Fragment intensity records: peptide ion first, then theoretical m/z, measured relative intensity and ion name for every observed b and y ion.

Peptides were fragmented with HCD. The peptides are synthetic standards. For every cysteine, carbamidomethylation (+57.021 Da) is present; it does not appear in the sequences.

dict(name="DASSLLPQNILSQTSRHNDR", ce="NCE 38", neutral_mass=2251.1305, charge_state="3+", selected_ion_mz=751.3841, peaks=[(833.4244,100,"y14^2"),(175.1190,78,"y1"),(187.0713,31,"b2"),(889.9664,29,"y15^2"),(720.8688,8,"y12^2"),(541.2477,8,"y4"),(607.3052,8,"y10^2"),(274.1034,7,"b3"),(784.8980,7,"y13^2"),(474.2195,7,"b5"),(946.5085,6,"y16^2"),(1033.5405,6,"y18^2"),(361.1354,5,"b4"),(990.0245,4,"y17^2"),(663.8473,3,"y11^2")])